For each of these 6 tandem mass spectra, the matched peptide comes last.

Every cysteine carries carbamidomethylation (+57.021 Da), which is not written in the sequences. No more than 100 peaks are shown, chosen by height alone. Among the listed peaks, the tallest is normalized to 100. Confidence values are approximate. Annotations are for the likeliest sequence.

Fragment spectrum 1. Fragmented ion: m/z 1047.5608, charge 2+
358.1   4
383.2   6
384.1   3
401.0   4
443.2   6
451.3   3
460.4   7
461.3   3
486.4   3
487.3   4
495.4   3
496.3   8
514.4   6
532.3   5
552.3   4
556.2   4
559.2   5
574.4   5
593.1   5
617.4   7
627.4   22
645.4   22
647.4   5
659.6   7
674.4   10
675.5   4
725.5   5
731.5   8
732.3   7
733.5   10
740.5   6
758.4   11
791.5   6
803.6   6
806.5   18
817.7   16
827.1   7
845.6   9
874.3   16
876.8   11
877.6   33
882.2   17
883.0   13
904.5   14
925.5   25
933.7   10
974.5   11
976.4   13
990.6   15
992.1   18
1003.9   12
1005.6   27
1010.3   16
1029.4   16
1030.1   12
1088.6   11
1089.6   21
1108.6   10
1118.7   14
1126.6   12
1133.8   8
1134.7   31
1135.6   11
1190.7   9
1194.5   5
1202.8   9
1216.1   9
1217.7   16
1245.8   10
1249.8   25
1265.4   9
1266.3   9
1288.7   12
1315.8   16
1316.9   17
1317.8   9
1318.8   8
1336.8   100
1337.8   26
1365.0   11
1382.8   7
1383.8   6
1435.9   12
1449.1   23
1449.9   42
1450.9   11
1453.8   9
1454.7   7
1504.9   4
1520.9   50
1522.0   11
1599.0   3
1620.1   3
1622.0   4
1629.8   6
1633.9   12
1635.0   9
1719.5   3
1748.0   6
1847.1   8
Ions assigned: 460.4 (y(4)) | 659.6 (y(6)) | 806.5 (y(7)) | 877.6 (y(8)) | 1005.6 (y(9)) | 1134.7 (y(10)) | 1249.8 (y(11)) | 1336.8 (y(12)) | 1449.9 (y(13)) | 725.5 (y(13)^2+) | 1520.9 (y(14)) | 1633.9 (y(15)) | 817.7 (y(15)^2+) | 882.2 (y(16)^2+) | 925.5 (y(17)^2+) | 461.3 (b(4)) | 574.4 (b(5)) | 645.4 (b(6)) | 758.4 (b(7)) | 845.6 (b(8)) | 1089.6 (b(10)) | 1217.7 (b(11)) | 1288.7 (b(12)) | 1435.9 (b(13)) | 1748.0 (b(16)) | 1847.1 (b(17)) | 443.2 (b(4)-H2O) | 556.2 (b(5)-H2O) | 627.4 (b(6)-H2O) | 740.5 (b(7)-H2O) | 617.4 (a(6)) | 1135.6 (y(10) isotope) | 1337.8 (y(12) isotope) | 1450.9 (y(13) isotope) | 1522.0 (y(14) isotope) | 1635.0 (y(15) isotope)
Likeliest peptide: MLSEIAISDEKAFAQLVTK - 99%
Monoisotopic mass: 2093.1078 Da

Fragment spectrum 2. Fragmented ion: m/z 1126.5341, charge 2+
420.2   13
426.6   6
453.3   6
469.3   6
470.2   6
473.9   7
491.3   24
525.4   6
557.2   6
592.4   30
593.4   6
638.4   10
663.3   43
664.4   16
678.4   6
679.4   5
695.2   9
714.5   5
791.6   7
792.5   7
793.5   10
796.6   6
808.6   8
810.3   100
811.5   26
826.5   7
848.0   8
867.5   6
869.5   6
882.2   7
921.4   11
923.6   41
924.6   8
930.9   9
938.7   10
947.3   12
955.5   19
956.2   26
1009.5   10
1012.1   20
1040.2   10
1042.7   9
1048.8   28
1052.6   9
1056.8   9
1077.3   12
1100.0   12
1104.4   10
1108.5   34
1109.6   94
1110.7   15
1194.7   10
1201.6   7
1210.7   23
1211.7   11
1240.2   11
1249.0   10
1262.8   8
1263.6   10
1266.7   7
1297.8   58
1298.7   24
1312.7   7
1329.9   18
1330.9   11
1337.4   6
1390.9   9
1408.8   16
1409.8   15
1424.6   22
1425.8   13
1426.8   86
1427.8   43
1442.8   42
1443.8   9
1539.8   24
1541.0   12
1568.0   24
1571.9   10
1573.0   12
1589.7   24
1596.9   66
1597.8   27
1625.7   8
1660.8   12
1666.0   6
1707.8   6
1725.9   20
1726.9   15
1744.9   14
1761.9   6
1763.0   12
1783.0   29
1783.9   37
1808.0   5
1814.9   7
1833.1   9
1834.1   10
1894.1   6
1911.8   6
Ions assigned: 420.2 (y(3)) | 491.3 (y(4)) | 592.4 (y(5)) | 663.3 (y(6)) | 810.3 (y(7)) | 923.6 (y(8)) | 1052.6 (y(9)) | 1109.6 (y(10)) | 1210.7 (y(11)) | 1297.8 (y(12)) | 1426.8 (y(13)) | 1539.8 (y(14)) | 1596.9 (y(15)) | 1725.9 (y(16)) | 1783.0 (y(17)) | 956.2 (y(18)^2+) | 1048.8 (y(20)^2+) | 1077.3 (y(21)^2+) | 470.2 (b(5)) | 826.5 (b(9)) | 955.5 (b(10)) | 1442.8 (b(15)) | 1589.7 (b(16)) | 1660.8 (b(17)) | 1761.9 (b(18)) | 1833.1 (b(19)) | 793.5 (y(7)-NH3) | 1408.8 (y(13)-H2O) | 1707.8 (y(16)-H2O) | 1894.1 (y(18)-NH3) | 453.3 (b(5)-NH3) | 638.4 (b(7)-H2O) | 808.6 (b(9)-H2O) | 938.7 (b(10)-NH3) | 1312.7 (b(14)-NH3) | 1571.9 (b(16)-H2O) | 1744.9 (b(18)-NH3) | 1814.9 (b(19)-H2O) | 593.4 (y(5) isotope) | 664.4 (y(6) isotope) | 811.5 (y(7) isotope) | 924.6 (y(8) isotope) | 1110.7 (y(10) isotope) | 1211.7 (y(11) isotope) | 1298.7 (y(12) isotope) | 1409.8 (y(13)-H2O isotope) | 1427.8 (y(13) isotope) | 1443.8 (b(15) isotope) | 1541.0 (y(14) isotope) | 1597.8 (y(15) isotope) | 1726.9 (y(16) isotope) | 1783.9 (y(17) isotope) | 1834.1 (b(19) isotope)
Likeliest peptide: VGGQQGEGIESTGEIFATAMNR - 99%
Monoisotopic mass: 2251.0539 Da

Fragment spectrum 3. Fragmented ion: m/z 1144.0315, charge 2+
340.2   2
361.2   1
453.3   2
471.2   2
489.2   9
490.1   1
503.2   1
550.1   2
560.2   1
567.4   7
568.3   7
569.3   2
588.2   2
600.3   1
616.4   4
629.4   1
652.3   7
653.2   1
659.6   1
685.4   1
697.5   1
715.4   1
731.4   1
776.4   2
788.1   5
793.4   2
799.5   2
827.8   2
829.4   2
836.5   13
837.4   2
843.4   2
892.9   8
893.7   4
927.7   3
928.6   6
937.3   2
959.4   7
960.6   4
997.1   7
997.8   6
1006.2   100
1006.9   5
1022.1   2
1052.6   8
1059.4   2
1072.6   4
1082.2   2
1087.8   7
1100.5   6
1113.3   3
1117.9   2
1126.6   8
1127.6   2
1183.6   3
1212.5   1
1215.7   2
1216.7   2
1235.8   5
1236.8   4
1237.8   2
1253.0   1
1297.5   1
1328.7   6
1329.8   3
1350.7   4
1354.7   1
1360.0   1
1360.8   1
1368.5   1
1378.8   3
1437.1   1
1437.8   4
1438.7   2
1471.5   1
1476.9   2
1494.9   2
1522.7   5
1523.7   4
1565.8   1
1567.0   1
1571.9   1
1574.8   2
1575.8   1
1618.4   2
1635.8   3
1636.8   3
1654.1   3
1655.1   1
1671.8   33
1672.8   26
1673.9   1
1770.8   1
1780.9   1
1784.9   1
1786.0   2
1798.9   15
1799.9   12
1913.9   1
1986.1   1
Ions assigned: 489.2 (y(4)) | 652.3 (y(5)) | 799.5 (y(6)) | 959.4 (y(7)) | 1072.6 (y(8)) | 1350.7 (y(10)) | 1437.8 (y(11)) | 1574.8 (y(12)) | 788.1 (y(12)^2+) | 1671.8 (y(13)) | 836.5 (y(13)^2+) | 892.9 (y(14)^2+) | 1006.2 (y(16)^2+) | 1087.8 (y(17)^2+) | 616.4 (b(5)) | 1052.6 (b(9)) | 1215.7 (b(10)) | 1328.7 (b(11)) | 1635.8 (b(13)) | 1798.9 (b(14)) | 997.1 (y(16)-H2O^2+) | 490.1 (y(4) isotope) | 653.2 (y(5) isotope) | 960.6 (y(7) isotope) | 1216.7 (b(10) isotope) | 1329.8 (b(11) isotope) | 1438.7 (y(11) isotope) | 1575.8 (y(12) isotope) | 1636.8 (b(13) isotope) | 1672.8 (y(13) isotope) | 1799.9 (b(14) isotope)
Likeliest peptide: LYPELPHSDYICFYPMNK - 99%
Monoisotopic mass: 2286.0489 Da

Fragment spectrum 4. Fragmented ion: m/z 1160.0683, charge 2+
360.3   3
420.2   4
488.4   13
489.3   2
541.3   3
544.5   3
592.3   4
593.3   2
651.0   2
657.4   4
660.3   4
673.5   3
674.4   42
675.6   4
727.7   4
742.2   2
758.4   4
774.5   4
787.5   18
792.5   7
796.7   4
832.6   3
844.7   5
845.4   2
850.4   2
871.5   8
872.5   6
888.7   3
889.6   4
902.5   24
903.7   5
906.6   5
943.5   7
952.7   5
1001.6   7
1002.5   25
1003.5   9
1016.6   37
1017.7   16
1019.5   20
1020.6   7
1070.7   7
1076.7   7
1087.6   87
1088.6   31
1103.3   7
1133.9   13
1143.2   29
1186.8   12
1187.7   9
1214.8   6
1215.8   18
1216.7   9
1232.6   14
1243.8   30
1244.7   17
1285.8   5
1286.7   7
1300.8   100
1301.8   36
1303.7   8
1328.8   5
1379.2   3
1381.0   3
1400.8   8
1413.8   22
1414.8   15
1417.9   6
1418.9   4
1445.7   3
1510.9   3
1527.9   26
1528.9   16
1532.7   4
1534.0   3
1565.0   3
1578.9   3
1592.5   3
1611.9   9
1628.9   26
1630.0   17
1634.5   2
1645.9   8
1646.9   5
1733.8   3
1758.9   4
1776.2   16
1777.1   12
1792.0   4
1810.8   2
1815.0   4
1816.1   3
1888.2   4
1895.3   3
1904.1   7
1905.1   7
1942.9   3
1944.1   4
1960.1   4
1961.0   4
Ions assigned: 360.3 (y(3)) | 488.4 (y(4)) | 674.4 (y(5)) | 787.5 (y(6)) | 902.5 (y(7)) | 1016.6 (y(8)) | 1087.6 (y(9)) | 1186.8 (y(10)) | 1243.8 (y(11)) | 1300.8 (y(12)) | 651.0 (y(12)^2+) | 1413.8 (y(13)) | 1527.9 (y(14)) | 1628.9 (y(15)) | 1776.2 (y(16)) | 1904.1 (y(17)) | 952.7 (y(17)^2+) | 1103.3 (y(20)^2+) | 544.5 (b(5)) | 792.5 (b(7)) | 906.6 (b(8)) | 1019.5 (b(9)) | 1076.7 (b(10)) | 1303.7 (b(13)) | 1417.9 (b(14)) | 1532.7 (b(15)) | 1645.9 (b(16)) | 1960.1 (b(18)) | 657.4 (y(5)-NH3) | 1070.7 (y(9)-NH3) | 1510.9 (y(14)-NH3) | 1611.9 (y(15)-NH3) | 1758.9 (y(16)-NH3) | 673.5 (b(6)-H2O) | 774.5 (b(7)-H2O) | 889.6 (b(8)-NH3) | 1001.6 (b(9)-H2O) | 1002.5 (b(9)-NH3) | 1214.8 (b(12)-H2O) | 1215.8 (b(12)-NH3) | 1285.8 (b(13)-H2O) | 1286.7 (b(13)-NH3) | 1400.8 (b(14)-NH3) | 1815.0 (b(17)-NH3) | 1942.9 (b(18)-NH3) | 489.3 (y(4) isotope) | 675.6 (y(5) isotope) | 903.7 (y(7) isotope) | 1003.5 (b(9)-NH3 isotope) | 1017.7 (y(8) isotope) | 1020.6 (b(9) isotope) | 1088.6 (y(9) isotope) | 1187.7 (y(10) isotope) | 1216.7 (b(12)-NH3 isotope) | 1244.7 (y(11) isotope) | 1301.8 (y(12) isotope) | 1414.8 (y(13) isotope) | 1418.9 (b(14) isotope) | 1528.9 (y(14) isotope) | 1630.0 (y(15) isotope) | 1646.9 (b(16) isotope) | 1777.1 (y(16) isotope) | 1816.1 (b(17)-NH3 isotope) | 1905.1 (y(17) isotope) | 1944.1 (b(18)-NH3 isotope) | 1961.0 (b(18) isotope)
Likeliest peptide: NGMIQFTNLGGVANDIWQGQR - 99%
Monoisotopic mass: 2318.1226 Da

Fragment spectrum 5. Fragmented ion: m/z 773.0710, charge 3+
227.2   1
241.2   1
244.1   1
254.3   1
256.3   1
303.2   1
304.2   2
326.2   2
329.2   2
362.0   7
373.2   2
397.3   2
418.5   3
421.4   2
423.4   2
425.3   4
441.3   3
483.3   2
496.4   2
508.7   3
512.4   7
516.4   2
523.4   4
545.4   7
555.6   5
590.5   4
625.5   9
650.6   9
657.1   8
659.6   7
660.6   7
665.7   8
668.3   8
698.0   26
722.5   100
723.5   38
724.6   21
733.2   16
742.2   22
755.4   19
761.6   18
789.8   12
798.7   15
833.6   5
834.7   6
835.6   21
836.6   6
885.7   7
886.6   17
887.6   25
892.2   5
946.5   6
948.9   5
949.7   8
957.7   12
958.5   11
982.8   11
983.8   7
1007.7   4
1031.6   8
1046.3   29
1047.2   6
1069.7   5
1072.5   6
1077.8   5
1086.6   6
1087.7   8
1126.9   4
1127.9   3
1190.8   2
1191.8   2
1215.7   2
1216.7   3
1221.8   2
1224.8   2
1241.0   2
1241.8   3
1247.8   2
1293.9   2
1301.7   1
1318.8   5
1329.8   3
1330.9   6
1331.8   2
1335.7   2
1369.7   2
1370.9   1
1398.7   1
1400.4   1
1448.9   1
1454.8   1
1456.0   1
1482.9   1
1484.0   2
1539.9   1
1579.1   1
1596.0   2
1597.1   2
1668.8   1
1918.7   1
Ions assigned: 441.3 (y(3)) | 512.4 (y(4)) | 625.5 (y(5)) | 722.5 (y(6)) | 362.0 (y(6)^2+) | 982.8 (y(8)) | 1069.7 (y(9)) | 1126.9 (y(10)) | 834.7 (y(15)^2+) | 892.2 (y(16)^2+) | 1046.3 (y(19)^2+) | 698.0 (y(19)^3+) | 421.4 (b(4)) | 650.6 (b(6)) | 1077.8 (b(10)) | 1191.8 (b(11)) | 1335.7 (b(13)) | 1596.0 (b(15)) | 798.7 (b(15)^2+) | 1007.7 (b(19)^2+) | 1318.8 (b(13)-NH3) | 659.6 (b(13)-H2O^2+) | 789.8 (b(15)-H2O^2+) | 668.3 (b(13)^2+ or y(12)-H2O^2+) | 733.2 (b(14)-H2O^2+ or y(13)-H2O^2+) | 742.2 (y(13)^2+ or b(14)^2+) | 761.6 (y(14)-H2O^2+ or b(7)-NH3) | 835.6 (y(7) or b(8)) | 723.5 (y(6) isotope) | 983.8 (y(8) isotope) | 1127.9 (y(10) isotope) | 1597.1 (b(15) isotope)
Likeliest peptide: IIGHNDKGELNGSFLPLAHER - 99%
Monoisotopic mass: 2316.1975 Da

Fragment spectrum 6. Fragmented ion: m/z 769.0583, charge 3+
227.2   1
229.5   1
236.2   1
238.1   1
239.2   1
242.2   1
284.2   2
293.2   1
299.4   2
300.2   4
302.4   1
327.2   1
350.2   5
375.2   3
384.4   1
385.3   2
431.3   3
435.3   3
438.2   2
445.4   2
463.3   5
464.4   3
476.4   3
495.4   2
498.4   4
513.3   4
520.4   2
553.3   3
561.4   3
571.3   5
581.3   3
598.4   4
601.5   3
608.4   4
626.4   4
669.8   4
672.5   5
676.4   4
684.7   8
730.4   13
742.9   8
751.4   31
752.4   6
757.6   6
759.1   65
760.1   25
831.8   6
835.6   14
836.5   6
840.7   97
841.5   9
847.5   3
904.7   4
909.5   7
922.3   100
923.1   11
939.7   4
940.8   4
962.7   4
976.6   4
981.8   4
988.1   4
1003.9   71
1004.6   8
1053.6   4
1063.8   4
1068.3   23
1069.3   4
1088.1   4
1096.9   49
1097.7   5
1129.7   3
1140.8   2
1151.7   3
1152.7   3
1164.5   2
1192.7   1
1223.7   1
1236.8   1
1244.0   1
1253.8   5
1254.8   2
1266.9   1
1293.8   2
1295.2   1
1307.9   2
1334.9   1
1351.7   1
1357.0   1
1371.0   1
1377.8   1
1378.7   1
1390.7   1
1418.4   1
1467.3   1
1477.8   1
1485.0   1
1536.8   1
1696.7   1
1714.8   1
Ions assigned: 730.4 (y(13)^2+) | 759.1 (y(14)^2+) | 840.7 (y(15)^2+) | 922.3 (y(16)^2+) | 1003.9 (y(17)^2+) | 1068.3 (y(18)^2+) | 1096.9 (y(19)^2+) | 300.2 (b(3)) | 463.3 (b(4)) | 626.4 (b(5))
Likeliest peptide: IGEYYYGSDDTLIEQAVIKK - 90%
Monoisotopic mass: 2304.1525 Da

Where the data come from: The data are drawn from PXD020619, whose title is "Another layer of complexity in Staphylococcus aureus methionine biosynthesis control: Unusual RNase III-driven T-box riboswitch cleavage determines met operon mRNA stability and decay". The analysed material came from Staphylococcus aureus subsp. aureus str. Newman. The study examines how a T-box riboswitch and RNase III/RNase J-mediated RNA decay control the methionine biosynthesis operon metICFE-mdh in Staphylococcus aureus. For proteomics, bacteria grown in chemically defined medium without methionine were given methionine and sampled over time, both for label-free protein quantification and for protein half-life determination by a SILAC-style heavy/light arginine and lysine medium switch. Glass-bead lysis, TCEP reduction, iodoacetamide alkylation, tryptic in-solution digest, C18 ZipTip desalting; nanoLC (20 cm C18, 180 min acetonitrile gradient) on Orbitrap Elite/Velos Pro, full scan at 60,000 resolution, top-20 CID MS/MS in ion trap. enzyme=trypsin. Fragment tolerance: 0.5 m/z.